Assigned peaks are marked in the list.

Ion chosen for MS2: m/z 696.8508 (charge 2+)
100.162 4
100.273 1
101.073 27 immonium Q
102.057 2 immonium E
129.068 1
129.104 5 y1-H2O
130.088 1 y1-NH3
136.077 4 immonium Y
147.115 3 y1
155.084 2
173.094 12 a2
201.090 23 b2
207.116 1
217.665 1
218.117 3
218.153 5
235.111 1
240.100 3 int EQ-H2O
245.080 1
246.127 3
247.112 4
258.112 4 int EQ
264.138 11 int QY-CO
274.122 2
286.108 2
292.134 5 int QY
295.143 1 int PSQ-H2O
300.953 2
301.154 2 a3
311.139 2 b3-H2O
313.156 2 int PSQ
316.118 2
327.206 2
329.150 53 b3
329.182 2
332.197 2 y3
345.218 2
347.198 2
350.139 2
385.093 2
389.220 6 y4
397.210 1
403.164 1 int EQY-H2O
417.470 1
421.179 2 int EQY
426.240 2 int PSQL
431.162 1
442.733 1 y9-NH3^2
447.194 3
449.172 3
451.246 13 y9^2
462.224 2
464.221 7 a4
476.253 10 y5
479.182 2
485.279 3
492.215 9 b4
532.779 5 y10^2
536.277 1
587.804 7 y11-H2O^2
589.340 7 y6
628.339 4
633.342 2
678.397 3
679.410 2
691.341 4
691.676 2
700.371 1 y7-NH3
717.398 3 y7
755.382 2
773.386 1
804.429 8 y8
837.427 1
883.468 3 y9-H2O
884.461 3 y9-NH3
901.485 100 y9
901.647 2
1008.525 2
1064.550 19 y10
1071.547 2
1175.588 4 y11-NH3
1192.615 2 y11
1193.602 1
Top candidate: AEQYPSQLSGGQK (high, 99%)
Bond coverage: 10 of 12
Precursor neutral mass: 1391.687 Da

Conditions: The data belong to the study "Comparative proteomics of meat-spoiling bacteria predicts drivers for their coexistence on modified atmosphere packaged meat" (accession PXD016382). Conditions of this sample: material: bacterial cells; medium: meat simulation medium; time: exponential growth phase. Enzyme used for proteolysis: trypsin. Setup: Q Exactive HF-X, HCD.